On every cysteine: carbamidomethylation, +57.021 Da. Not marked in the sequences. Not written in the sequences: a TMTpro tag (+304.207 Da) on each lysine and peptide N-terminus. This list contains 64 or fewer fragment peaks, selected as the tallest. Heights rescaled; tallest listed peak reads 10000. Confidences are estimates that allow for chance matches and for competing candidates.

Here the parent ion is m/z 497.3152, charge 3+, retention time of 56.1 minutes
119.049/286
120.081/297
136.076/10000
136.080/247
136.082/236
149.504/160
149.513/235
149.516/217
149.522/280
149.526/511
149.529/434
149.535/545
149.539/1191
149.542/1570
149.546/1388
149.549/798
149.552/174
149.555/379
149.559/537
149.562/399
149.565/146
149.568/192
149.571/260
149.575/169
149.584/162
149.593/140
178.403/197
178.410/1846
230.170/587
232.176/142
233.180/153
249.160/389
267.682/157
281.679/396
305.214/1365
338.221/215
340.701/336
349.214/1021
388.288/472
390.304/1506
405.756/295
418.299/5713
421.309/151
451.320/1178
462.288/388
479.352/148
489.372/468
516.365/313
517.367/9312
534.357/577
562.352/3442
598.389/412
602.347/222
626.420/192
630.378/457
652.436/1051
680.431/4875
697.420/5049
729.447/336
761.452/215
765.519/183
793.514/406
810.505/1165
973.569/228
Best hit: IVYLYT[-18.0106]K
Reliability: 90%
Modifications: dehydration on T6
Monoisotopic mass: 1488.9201 Da
Error: +2.4 ppm
Intensity explained: 67%
Backbone bonds with an ion: 6 of 6
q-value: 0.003
Precursor neutral mass: 1488.924 Da
Peak labels: 136.076 Y immonium, 517.367 b2, 418.299 b1, 697.420 y3, 680.431 b3, 390.304 a1, 305.214 tag ion, 451.320 y1, 810.505 y4, 652.436 a3, 349.214 y3++, 534.357 y2, 489.372 a2, 793.514 b4, 340.701 y3-NH3++, 405.756 y4++, 973.569 y5, 765.519 a4, 267.682 y2++

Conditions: Sample organism: Homo sapiens. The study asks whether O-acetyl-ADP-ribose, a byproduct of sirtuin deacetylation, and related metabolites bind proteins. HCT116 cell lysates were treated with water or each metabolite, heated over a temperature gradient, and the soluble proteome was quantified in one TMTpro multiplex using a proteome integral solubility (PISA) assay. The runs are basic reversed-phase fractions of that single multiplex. The peptides result from digestion with trypsin. Acquired on Orbitrap Fusion Lumos with HCD.